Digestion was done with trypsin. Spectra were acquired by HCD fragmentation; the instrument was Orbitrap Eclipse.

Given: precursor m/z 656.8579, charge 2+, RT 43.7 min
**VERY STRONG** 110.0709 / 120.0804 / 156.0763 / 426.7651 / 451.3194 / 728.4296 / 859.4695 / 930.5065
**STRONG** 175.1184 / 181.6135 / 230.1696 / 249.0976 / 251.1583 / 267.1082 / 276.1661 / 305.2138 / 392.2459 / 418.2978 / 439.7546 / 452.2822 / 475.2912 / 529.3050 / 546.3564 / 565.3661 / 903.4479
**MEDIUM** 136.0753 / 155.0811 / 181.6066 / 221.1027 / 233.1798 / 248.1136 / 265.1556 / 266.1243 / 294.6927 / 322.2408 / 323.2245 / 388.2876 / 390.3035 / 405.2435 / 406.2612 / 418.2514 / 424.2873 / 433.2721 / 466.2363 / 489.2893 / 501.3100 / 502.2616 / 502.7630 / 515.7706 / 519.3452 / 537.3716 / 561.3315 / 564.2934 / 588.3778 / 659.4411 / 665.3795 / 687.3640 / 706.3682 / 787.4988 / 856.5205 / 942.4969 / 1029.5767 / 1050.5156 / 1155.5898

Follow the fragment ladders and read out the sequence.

The 2+ precursor at m/z 656.8579 corresponds to a neutral mass of 1311.701 Da.

b series, read from the N-terminus, beginning at a proton (1.007):
b1 452.2822: +451.2749 = F with the terminal +304.21
b2 565.3661: +113.0839 = L/I
b3 728.4296: +163.0635 = Y
b4 859.4695: +131.0399 = M
b5 930.5065: +71.0370 = A
b6 1029.5767: +99.0702 = V
Last b ion to whole peptide (MH+, less water): 265.12 = a gap that fits H + Q (order open)

Putting the steps together: (tmtpro)-FLYMAV{265.12}. This is not a full sequence. L is written for L/I.

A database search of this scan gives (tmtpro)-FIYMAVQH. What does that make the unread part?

Gap 265.12 -> QH (265.117)
The whole peptide comes to 1311.697 Da, against 1311.701 measured.

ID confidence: 99%
Explained peaks: 156.0763 y1 +H, 452.2822 b1 +(tmtpro)-F, 565.3661 b2 +I, 728.4296 b3 +Y, 859.4695 b4 +M, 930.5065 b5 +A, 1029.5767 b6 +V, 266.1243 y2-H2O, 267.1082 y2-NH3, 424.2873 a1, 537.3716 a2, 110.0709 immonium H, 120.0804 immonium F, 136.0753 immonium Y, 305.2138 cleaved tag